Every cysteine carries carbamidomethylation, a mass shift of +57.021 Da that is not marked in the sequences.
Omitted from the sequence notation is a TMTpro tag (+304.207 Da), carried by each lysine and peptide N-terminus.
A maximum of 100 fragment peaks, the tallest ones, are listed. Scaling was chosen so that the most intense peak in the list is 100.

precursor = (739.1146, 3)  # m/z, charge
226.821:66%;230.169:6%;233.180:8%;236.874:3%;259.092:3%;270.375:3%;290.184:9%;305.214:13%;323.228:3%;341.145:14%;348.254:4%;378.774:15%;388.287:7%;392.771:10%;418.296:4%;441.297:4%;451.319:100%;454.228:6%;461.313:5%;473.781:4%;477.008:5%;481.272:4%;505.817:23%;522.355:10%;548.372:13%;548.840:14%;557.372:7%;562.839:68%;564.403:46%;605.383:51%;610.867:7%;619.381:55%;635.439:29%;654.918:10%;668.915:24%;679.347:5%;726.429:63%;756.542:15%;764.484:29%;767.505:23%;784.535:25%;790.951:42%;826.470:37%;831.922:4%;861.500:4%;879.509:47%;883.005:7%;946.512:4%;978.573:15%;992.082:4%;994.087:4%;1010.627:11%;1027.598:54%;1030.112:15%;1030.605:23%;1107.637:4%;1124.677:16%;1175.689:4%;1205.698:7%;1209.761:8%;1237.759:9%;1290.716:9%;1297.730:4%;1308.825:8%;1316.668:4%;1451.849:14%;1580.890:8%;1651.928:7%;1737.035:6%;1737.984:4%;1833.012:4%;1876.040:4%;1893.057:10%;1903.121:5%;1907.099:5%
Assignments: 451.32 [y1+ +K], 564.40 [y2+ +I], 635.44 [y3+ +A], 764.48 [y4+ +E], 879.51 [y5+ +D], 978.57 [y6+ +V], 1205.70 [y8+ +NL], 461.31 [b1+ +R], 784.54 [b4+ +LPI], 392.77 [b4++], 441.30 [b5++ +P], 1010.63 [b6+ +E], 505.82 [b6++], 1124.68 [b7+ +N], 562.84 [b7++], 1237.76 [b8+ +L], 619.38 [b8++], 668.92 [b9++ +V], 1451.85 [b10+ +D], 726.43 [b10++], 1580.89 [b11+ +E], 790.95 [b11++], 1651.93 [b12+ +A], 826.47 [b12++], 883.01 [b13++ +I], 861.50 [y5-H2O+], 1737.98 [y13-NH3+], 557.37 [b2-NH3+], 767.51 [b4-NH3+], 1107.64 [b7-NH3+], 610.87 [b8-NH3++], 756.54 [a4+], 1209.76 [a8+], 341.15 [internal PEN], 454.23 [internal IPEN], 305.21 [whole tag]
Proposed peptide: RLPIPENLVDEAIK
Confidence in the match: 0.99
Could also be: none found
Error: -0.6 ppm
Cleavages seen: 11 of 13
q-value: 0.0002
Measured neutral mass: 2214.322 Da
Order not fixed by the main ion series: L2-I4

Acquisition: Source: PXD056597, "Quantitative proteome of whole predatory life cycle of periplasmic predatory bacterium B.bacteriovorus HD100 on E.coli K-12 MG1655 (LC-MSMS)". The sample originates from Bdellovibrio bacteriovorus HD100. Conditions of this sample: strain: HD100 and K-12 MG1655; material: cell pellet; genotype: wild type; medium: Ca/HEPES buffer. Proteins were proteolysed with trypsin. The instrument was Orbitrap Fusion Lumos.